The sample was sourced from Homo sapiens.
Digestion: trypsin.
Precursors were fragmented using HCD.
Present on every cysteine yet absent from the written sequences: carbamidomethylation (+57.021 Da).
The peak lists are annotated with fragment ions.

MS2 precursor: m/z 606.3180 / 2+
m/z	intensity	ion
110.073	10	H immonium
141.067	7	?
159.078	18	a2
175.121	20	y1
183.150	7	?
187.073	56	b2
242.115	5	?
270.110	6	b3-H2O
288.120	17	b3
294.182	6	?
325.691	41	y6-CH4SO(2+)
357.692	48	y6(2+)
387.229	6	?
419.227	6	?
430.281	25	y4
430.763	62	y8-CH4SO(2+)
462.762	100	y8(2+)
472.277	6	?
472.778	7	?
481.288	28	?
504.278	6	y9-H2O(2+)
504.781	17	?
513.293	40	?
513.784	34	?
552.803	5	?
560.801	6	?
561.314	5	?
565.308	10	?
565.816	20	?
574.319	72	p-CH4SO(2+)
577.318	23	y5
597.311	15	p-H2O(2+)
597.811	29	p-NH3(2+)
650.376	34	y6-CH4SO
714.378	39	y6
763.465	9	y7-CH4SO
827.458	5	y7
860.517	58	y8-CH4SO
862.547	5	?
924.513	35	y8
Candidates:
- GETPLHM[Oxidation]AAIR (near certain, 99%)
Chemical formula: C51H86N16O16S | Calculated monoisotopic mass: 1210.6128 Da | Bonds covered: 7 of 10 | Protein match: Ankyrin repeat domain-containing protein 12 (ANKRD12, Q6UB98) | Protein's organism: Homo sapiens | Observed mass: 1210.621 Da